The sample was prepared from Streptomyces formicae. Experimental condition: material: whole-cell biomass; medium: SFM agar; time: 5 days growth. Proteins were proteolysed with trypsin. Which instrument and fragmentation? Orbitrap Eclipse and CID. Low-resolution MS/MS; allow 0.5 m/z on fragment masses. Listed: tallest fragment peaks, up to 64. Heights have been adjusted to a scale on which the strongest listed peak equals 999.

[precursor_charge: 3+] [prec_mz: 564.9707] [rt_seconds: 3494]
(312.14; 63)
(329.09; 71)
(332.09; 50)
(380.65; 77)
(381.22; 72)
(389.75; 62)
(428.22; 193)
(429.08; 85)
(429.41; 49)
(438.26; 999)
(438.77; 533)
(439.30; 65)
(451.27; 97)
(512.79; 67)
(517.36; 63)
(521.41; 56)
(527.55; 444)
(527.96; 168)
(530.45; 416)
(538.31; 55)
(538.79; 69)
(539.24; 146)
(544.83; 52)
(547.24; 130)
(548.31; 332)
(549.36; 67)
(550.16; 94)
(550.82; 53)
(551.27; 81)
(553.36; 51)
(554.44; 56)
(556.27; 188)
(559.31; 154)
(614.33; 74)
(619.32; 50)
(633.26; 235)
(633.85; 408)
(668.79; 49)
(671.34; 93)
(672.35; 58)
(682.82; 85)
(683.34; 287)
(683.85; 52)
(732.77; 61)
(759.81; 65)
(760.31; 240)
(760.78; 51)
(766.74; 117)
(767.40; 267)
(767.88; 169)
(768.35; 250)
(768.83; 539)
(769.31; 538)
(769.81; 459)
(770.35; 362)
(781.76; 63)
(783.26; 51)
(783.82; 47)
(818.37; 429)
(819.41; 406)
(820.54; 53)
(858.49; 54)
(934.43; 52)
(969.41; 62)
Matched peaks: y3 +PGR 329.09, y4 +V 428.22, y6 +GE 614.33, y7 +G 671.34, y8 +F 818.37, b5^2+ 438.26, b9^2+ 633.26, b10^2+ +V 683.34, y3-NH3 312.14, y5-H2O 539.24, b5-NH3 858.49, b4 or b12^2+ 760.31, precursor-H2O^3+ 559.31
Possible identities:
* [+304.2071]-ALRDDFGGEVPGR	99%
PTMs: a TMTpro tag on the N-terminus
Chemical formula: C67[13C]7H118N20[15N]2O23
Calculated mass: 1691.8916 Da
Mass error: -0.8 ppm
Intensity explained: 28%
Bonds covered: 5 of 12
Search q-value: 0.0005
Protein's organism: Streptomyces formicae
Precursor neutral mass: 1691.890 Da
Residues whose order the peaks leave open: A1-D5, G8-E9, P11-R13